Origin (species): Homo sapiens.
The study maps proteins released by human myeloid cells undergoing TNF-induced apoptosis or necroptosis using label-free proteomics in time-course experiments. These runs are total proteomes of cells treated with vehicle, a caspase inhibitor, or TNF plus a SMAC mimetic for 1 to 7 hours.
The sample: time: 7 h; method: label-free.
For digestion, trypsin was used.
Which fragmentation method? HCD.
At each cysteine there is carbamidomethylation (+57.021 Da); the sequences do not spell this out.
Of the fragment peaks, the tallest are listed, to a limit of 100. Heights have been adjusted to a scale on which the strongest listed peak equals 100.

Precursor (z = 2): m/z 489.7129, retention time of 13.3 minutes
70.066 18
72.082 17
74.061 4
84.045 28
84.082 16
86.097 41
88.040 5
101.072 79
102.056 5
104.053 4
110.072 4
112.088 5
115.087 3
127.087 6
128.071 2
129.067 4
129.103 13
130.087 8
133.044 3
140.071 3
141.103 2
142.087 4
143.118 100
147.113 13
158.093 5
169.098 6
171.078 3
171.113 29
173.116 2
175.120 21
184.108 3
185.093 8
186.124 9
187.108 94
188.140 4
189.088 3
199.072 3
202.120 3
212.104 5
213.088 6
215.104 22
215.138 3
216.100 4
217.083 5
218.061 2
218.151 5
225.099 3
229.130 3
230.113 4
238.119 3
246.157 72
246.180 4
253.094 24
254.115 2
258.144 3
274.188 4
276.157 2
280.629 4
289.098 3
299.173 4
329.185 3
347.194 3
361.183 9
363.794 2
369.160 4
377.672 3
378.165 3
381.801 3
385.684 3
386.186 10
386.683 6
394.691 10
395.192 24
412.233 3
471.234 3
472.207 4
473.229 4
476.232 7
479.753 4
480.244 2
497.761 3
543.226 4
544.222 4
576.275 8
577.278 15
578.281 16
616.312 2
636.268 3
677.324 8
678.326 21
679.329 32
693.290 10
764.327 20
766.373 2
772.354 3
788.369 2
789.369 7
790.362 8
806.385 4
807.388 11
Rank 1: DVAGCEEAK (99%)
Modifications: only the fixed ones | Formula: C38H63N11O17S | Calculated monoisotopic mass: 977.4124 Da | Precursor mass error: -1.2 ppm | Explained intensity: 26% | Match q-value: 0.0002 | Stretches of unproven order: D1-V2
Ion assignments:
y1	147.113
y2	218.151
y3	347.194
y4	476.232
y5	636.268
y6	693.290
y7	764.327
b2	215.104
y1-H2O	129.103
y1-NH3	130.087
y3-H2O	329.185
a1	88.040
a2	187.108
a3	258.144
V immonium	72.082
E-H2O immonium	84.045
K-NH3 immonium	84.082
E immonium	102.056
C(cam) immonium	133.044